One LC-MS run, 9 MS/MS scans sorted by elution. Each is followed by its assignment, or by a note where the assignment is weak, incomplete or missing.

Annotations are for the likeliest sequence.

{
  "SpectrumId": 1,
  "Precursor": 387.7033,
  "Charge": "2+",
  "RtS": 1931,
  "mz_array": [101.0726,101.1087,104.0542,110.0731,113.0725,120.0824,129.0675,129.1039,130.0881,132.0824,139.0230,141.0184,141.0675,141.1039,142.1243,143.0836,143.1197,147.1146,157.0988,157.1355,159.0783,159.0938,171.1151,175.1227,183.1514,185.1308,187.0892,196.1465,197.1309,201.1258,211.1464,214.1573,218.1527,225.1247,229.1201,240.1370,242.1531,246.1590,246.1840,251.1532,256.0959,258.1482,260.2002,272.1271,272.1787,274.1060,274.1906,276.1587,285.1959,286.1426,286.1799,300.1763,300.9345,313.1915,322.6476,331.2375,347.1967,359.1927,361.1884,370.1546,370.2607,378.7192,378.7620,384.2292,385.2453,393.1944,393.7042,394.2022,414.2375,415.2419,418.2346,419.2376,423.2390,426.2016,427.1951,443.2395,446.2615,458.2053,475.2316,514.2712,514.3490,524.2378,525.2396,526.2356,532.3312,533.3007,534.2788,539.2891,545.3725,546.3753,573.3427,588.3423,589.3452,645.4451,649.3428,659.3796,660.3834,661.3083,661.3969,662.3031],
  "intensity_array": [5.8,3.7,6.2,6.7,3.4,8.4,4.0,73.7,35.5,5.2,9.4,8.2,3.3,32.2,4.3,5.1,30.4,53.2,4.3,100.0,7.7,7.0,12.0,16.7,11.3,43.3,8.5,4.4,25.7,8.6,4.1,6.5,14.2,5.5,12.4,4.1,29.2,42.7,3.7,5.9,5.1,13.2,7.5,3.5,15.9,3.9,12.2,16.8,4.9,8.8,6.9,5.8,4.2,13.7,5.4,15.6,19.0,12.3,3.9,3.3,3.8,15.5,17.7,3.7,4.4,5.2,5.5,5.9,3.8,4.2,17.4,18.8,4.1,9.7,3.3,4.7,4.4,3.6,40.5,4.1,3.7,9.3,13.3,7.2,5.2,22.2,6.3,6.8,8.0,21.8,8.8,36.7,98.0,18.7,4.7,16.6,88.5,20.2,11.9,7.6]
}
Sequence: not identified

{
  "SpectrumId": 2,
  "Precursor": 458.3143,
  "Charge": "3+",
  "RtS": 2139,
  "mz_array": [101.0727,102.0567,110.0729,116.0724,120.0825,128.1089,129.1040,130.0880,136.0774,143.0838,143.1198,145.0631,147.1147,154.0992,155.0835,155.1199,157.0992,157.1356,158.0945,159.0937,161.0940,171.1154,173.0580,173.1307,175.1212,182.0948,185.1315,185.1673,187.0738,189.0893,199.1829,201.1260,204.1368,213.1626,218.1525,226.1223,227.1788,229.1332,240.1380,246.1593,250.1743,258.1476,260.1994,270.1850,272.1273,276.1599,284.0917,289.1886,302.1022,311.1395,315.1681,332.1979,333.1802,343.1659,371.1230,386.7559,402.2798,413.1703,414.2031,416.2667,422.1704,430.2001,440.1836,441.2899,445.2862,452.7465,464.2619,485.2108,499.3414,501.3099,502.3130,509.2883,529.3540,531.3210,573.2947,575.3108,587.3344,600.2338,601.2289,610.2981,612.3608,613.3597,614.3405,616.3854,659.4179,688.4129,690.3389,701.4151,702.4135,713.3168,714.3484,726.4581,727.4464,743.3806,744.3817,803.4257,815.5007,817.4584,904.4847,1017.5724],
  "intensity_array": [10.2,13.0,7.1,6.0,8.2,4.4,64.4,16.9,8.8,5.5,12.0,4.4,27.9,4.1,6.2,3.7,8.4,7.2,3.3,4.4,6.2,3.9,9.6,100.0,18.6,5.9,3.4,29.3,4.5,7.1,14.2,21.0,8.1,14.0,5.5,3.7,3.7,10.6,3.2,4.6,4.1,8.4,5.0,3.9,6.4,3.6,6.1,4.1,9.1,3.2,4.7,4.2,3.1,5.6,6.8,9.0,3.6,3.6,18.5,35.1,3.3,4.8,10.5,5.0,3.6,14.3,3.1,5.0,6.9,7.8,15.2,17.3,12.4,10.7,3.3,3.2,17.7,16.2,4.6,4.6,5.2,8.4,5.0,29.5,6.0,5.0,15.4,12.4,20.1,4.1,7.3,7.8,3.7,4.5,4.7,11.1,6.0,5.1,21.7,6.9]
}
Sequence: none found

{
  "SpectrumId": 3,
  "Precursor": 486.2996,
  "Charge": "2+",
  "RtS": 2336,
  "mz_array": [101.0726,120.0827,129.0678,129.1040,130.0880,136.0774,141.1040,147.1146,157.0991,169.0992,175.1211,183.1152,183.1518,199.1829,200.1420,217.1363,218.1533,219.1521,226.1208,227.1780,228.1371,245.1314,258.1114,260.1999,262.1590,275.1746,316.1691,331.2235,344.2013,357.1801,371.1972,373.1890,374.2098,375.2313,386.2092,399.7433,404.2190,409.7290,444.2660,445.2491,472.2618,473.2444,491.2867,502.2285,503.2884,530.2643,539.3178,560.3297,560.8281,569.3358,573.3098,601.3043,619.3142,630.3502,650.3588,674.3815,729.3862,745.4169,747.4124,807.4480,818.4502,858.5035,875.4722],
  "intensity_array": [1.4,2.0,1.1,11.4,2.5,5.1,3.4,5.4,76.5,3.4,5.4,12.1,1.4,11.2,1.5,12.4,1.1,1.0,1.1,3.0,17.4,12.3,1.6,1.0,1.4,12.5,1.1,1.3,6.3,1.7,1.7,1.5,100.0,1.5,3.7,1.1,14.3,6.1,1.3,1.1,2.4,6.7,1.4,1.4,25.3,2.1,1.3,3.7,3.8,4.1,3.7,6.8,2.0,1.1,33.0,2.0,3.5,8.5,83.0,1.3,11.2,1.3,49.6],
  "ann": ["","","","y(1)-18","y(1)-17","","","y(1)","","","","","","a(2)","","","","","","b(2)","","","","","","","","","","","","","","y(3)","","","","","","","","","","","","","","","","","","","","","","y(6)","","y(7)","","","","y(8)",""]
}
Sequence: IIAGEIVEK (likely, 75%)

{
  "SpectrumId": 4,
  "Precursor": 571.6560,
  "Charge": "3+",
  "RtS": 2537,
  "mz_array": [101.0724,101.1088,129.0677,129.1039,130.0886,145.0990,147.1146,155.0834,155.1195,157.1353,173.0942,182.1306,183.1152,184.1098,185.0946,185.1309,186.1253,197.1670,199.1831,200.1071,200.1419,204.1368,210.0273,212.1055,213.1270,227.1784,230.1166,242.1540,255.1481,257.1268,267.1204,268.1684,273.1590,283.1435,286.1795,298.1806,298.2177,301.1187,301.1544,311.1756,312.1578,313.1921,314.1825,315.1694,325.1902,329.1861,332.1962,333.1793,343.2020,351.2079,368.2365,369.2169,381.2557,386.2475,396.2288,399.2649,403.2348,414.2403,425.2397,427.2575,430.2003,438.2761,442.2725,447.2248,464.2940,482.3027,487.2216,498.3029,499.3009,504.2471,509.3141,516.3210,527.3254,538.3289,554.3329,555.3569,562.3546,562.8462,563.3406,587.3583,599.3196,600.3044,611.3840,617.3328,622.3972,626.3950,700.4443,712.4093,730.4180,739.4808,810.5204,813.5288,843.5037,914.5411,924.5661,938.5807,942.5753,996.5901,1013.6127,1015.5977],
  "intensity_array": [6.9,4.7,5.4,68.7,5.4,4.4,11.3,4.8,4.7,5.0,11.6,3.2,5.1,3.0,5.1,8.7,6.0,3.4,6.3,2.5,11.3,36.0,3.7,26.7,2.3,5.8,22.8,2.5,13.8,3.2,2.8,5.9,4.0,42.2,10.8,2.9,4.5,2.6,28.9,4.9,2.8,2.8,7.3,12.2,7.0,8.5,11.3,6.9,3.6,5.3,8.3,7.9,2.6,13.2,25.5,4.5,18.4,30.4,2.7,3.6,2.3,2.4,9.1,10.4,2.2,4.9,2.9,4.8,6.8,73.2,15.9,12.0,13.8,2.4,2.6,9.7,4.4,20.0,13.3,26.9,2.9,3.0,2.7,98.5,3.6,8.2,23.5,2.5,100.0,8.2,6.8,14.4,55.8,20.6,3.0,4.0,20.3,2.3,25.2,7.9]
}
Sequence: unknown

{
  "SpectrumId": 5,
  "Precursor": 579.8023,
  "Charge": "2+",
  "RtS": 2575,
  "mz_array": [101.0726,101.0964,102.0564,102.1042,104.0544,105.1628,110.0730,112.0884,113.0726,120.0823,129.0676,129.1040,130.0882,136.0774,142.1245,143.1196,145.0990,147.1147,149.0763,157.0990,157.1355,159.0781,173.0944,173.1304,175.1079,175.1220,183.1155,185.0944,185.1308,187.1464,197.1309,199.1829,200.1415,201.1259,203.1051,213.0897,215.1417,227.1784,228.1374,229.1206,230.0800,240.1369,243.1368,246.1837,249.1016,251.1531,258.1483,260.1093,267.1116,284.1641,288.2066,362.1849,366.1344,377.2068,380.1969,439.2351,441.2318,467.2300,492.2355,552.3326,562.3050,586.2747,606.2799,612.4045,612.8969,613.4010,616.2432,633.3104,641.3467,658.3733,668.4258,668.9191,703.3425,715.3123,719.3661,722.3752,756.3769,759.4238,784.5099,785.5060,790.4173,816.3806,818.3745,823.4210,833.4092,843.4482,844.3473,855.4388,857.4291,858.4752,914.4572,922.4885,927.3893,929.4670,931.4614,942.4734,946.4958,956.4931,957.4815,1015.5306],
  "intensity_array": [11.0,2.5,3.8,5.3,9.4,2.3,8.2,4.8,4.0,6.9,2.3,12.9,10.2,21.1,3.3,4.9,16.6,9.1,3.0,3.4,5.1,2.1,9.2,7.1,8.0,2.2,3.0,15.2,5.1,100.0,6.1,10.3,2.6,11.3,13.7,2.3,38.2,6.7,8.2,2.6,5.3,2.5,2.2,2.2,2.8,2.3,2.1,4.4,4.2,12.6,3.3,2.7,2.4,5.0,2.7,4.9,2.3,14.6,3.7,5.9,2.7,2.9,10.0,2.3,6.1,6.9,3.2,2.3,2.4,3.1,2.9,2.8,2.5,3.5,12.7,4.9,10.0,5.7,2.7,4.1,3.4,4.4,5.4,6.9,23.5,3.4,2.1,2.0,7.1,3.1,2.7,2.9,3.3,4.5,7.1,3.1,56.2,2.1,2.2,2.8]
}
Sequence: unknown

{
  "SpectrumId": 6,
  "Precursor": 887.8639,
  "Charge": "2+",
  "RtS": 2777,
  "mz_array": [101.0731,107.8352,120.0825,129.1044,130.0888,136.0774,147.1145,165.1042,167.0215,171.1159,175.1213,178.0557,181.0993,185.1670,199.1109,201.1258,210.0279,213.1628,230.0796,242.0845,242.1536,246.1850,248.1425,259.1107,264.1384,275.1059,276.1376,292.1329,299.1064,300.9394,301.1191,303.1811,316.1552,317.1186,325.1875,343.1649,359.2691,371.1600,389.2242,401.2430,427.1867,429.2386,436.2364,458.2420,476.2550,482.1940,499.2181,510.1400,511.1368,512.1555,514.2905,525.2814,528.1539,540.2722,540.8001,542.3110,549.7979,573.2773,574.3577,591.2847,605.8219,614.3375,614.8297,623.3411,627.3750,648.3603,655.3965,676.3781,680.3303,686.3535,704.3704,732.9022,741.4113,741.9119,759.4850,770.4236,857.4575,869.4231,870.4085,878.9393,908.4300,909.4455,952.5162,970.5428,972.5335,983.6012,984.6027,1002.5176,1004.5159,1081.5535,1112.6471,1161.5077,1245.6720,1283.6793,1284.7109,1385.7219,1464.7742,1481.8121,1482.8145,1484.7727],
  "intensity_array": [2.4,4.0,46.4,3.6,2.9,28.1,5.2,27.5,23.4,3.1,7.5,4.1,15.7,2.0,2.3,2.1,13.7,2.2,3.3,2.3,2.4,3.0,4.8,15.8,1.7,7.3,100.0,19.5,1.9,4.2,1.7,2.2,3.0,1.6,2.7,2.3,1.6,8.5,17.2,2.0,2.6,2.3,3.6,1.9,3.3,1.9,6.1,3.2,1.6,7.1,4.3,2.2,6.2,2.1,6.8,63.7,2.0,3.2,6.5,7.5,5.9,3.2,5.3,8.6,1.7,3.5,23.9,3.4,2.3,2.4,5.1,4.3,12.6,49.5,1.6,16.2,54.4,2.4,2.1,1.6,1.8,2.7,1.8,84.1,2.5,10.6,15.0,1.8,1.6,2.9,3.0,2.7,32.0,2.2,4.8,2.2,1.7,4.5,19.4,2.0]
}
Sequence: no reliable match

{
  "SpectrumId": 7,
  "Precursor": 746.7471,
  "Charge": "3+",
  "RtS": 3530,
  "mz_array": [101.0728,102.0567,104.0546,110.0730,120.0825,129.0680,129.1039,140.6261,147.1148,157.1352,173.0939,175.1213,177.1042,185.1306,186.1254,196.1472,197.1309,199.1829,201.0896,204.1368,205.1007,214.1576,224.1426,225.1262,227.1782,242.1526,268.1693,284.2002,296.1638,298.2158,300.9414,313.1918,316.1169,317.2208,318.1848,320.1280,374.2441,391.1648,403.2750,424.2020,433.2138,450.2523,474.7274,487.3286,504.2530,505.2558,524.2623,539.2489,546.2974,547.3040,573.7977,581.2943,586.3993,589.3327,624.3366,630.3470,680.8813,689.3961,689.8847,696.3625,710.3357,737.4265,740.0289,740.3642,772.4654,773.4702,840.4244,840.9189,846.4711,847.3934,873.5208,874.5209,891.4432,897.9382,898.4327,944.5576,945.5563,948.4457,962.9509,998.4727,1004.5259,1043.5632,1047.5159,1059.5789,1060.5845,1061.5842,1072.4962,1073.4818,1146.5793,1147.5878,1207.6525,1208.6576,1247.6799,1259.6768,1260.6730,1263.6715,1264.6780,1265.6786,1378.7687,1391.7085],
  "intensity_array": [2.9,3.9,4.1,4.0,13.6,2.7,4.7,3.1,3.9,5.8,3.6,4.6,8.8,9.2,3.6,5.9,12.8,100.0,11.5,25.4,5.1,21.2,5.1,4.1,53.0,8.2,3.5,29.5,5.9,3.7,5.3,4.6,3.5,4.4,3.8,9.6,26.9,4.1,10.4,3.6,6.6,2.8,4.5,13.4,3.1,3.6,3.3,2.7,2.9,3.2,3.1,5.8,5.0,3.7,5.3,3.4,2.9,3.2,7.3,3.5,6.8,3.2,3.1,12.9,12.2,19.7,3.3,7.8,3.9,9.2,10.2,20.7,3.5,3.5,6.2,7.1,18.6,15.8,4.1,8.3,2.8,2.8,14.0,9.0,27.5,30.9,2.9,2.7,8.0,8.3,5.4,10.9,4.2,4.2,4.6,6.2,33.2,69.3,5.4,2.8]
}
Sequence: unknown

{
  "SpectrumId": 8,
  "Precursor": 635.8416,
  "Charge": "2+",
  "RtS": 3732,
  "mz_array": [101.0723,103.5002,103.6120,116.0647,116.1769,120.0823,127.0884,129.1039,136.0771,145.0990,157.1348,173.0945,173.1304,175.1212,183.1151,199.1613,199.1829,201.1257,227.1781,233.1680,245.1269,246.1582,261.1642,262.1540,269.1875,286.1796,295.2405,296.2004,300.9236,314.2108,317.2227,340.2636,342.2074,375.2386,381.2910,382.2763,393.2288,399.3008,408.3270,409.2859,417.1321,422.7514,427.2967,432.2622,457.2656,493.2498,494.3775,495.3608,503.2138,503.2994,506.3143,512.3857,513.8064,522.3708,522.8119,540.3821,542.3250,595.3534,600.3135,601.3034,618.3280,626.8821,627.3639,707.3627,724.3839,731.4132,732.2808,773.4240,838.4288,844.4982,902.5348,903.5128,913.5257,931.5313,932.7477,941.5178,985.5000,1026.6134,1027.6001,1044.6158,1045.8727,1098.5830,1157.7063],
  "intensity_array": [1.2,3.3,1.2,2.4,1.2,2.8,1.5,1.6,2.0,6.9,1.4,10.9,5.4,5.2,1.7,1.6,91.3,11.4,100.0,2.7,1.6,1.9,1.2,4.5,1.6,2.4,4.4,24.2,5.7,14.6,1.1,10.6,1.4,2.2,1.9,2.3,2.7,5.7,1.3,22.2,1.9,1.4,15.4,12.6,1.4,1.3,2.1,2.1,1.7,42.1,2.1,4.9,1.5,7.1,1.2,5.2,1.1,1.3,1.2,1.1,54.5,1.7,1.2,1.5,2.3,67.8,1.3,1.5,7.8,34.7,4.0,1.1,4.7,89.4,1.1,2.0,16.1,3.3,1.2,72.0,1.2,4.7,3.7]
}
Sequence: unknown

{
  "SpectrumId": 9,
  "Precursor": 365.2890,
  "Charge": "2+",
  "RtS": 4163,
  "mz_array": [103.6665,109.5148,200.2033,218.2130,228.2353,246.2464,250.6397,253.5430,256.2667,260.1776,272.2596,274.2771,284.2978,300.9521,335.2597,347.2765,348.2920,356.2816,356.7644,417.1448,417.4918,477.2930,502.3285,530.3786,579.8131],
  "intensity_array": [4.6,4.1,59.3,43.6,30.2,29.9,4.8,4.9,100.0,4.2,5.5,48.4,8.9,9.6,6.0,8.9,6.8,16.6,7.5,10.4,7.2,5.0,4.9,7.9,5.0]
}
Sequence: no peptide assigned

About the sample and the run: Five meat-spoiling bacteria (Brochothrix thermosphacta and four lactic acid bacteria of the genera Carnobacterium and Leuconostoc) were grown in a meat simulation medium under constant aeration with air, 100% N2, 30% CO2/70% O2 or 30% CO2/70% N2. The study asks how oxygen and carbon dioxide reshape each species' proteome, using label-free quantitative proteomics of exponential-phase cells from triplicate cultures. Recorded for this sample: material: bacterial cells; medium: meat simulation medium; time: exponential growth phase. Protein cleavage by trypsin. Precursors were fragmented using HCD; instrument: Q Exactive HF-X.